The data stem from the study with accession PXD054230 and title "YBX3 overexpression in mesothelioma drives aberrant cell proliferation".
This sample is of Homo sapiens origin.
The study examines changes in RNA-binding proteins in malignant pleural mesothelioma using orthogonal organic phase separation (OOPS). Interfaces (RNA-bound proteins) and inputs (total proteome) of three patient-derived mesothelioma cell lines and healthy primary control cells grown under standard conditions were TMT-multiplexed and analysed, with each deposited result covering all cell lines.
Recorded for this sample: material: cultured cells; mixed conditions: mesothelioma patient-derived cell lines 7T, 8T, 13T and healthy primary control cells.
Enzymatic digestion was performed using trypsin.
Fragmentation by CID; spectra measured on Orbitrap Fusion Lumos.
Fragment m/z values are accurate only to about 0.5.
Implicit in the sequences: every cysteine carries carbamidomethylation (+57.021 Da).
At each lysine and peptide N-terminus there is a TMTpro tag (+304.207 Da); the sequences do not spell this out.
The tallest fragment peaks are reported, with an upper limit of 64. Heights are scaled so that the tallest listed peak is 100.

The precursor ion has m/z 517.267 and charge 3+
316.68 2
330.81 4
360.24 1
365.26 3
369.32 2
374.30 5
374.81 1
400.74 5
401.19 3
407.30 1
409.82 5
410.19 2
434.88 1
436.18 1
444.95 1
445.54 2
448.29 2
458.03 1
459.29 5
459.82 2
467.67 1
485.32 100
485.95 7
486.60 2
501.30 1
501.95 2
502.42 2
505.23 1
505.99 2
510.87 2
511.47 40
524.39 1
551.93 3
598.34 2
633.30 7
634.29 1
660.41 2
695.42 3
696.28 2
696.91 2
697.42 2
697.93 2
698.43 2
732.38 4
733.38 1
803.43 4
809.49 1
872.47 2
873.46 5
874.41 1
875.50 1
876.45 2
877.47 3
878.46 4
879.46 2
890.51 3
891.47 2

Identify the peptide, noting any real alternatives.
1) MSHSAVNALCR | 99%

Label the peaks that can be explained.
511.47 -> prec-H2O^3; 633.30 -> y5; 374.30 -> b4^2; 873.46 -> y8-NH3; 400.74 -> b5-H2O^2; 409.82 -> b5^2; 459.29 -> b6^2; 330.81 -> b3^2; 803.43 -> y7; 732.38 -> y6; 890.51 -> y8; 551.93 -> b8^2; 872.47 -> y8-H2O; 891.47 -> y8 isotope; 733.38 -> y6 isotope; 634.29 -> y5 isotope; 874.41 -> y8-NH3 isotope

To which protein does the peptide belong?
Disco-interacting protein 2 homolog B (DIP2B, Q9P265), residues 1171 to 1181.

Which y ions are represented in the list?
y5, y6, y7 and y8.

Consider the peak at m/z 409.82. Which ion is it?
The m/z 409.82 peak is b5^2, meaning the first 5 residues (MSHSA), charge 2+.